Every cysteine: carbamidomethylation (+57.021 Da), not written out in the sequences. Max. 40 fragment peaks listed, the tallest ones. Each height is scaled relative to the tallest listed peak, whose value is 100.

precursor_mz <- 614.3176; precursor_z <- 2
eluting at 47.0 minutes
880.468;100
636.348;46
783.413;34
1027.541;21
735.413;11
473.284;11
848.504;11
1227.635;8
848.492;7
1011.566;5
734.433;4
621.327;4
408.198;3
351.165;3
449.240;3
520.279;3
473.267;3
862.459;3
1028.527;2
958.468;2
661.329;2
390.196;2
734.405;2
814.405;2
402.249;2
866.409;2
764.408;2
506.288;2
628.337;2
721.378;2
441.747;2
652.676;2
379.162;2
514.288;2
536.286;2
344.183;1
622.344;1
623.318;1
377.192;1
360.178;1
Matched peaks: 402.249 y3, 473.284 y4, 636.348 y5, 783.413 y6, 880.468 y7, 1027.541 y8
ID: AEFPFYANLR [99%]
Calculated monoisotopic mass: 1226.6084 Da
Error: +10.0 ppm
Explained intensity: 67%
Cleavages seen: 6 of 9
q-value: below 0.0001
Observed mass: 1226.621 Da

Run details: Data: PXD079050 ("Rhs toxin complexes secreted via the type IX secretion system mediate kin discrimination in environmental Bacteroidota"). Derived from Chryseobacterium nematophagum. Sample conditions: material: culture supernatant (secreted proteins); genotype: wild type; time: overnight culture; extract: TCA precipitation. Proteins were proteolysed with trypsin. MS instrument: timsTOF HT.